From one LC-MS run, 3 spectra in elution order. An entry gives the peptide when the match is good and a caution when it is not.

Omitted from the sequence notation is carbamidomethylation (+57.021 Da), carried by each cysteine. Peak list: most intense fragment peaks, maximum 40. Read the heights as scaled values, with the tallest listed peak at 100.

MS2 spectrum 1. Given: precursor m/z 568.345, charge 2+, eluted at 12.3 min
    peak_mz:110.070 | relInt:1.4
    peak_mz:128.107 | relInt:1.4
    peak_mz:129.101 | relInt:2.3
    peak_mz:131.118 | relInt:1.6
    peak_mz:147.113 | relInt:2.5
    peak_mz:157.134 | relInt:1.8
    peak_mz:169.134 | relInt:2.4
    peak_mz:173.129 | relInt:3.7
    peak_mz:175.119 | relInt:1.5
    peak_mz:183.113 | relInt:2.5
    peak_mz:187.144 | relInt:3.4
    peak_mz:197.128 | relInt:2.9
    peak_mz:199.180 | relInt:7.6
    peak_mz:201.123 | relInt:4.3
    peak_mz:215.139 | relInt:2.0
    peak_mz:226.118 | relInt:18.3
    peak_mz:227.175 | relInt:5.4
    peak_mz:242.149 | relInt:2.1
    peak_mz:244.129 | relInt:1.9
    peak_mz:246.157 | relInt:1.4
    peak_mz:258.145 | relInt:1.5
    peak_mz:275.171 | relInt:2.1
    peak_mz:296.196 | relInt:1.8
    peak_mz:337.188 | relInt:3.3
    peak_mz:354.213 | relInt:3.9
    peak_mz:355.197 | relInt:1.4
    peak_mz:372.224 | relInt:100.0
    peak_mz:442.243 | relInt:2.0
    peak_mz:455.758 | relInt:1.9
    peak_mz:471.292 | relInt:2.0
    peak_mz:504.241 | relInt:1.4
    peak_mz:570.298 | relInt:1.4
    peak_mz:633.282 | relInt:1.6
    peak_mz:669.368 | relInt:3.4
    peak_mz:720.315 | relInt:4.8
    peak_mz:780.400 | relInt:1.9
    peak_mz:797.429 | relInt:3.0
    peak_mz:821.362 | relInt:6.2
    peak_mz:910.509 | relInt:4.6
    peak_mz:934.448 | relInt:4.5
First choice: VPLRRTHQK selected as M+1
Estimated confidence: outside chance
Marked peaks: 147.113: y1; 275.171: y2; 669.368: y5; 197.128: b2; 129.101: y1-H2O; 258.145: y2-NH3; 169.134: a2; 110.070: immonium H
Apparently also in the isolation window: VTLTSEEEAR, 2+, precursor 567.79. Ions: 175.119: y1; 201.123: b2; 246.157: y2; 504.241: y4; 633.282: y5; 720.315: y6; 821.362: y7; 934.448: y8

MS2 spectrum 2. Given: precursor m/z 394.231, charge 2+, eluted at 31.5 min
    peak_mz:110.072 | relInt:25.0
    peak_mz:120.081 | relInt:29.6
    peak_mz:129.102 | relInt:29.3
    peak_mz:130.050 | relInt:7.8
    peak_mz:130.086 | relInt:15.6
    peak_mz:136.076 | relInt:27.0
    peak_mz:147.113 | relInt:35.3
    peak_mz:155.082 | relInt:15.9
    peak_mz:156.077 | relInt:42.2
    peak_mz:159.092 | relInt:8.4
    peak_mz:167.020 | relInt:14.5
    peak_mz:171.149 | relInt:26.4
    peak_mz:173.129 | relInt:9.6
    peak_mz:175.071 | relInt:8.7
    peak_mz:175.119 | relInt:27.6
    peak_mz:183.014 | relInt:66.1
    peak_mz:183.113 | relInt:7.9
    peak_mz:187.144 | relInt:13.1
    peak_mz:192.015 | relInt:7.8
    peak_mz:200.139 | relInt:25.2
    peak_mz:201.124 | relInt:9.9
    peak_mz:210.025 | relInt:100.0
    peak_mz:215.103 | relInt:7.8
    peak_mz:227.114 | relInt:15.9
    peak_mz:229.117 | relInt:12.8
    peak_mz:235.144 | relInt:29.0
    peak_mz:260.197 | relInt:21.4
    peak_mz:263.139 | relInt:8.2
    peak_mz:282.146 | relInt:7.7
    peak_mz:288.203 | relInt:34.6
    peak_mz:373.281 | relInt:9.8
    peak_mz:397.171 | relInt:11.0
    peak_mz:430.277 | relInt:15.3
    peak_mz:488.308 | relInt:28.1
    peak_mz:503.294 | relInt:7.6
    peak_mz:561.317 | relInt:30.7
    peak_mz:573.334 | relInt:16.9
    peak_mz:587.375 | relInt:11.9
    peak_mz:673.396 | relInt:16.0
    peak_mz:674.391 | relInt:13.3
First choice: EAVDILK
Estimated confidence: probable
Modified residues: none; Elemental formula: C35H62N8O12; Backbone bonds with an ion: 5 of 6; From protein: Adenosine deaminase (ADA, P00813); Order not fixed by the main ion series: E1-A2
Marked peaks: 147.113: y1; 260.197: y2; 373.281: y3; 488.308: y4; 587.375: y5; 129.102: y1-H2O; 130.086: y1-NH3; 282.146: b3-H2O; 397.171: b4-H2O

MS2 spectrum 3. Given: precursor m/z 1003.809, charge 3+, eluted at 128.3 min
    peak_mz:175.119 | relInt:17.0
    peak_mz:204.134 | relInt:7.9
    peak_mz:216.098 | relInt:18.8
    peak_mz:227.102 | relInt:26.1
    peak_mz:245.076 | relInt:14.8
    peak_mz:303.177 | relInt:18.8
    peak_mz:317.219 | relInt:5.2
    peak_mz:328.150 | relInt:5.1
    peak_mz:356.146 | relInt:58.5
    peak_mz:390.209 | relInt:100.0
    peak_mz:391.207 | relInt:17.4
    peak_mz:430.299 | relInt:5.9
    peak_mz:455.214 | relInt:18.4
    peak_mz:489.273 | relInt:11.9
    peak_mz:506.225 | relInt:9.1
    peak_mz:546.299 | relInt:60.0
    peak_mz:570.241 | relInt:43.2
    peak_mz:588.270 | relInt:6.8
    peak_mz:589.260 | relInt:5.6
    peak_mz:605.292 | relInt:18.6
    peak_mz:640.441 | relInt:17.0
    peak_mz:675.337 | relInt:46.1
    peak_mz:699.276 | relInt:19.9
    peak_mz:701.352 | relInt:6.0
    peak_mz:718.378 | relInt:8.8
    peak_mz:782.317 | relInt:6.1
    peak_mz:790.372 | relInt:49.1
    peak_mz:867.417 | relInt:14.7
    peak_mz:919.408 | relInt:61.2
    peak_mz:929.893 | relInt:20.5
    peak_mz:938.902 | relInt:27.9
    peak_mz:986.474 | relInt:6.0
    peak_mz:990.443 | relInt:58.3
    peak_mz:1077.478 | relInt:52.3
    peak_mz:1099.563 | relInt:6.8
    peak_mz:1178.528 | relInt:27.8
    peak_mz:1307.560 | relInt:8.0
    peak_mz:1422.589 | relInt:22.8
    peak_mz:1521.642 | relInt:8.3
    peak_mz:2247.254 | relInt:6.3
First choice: no peptide assigned

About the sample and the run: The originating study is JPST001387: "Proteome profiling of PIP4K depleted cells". Material from Homo sapiens was analysed. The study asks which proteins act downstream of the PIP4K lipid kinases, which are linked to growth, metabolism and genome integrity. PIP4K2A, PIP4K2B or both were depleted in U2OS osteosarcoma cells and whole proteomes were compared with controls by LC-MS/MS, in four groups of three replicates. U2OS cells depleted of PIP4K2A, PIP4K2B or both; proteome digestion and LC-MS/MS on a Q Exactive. Recorded for this sample: strain: U2OS; material: cells. enzyme=trypsin. MS/MS acquired on Q Exactive.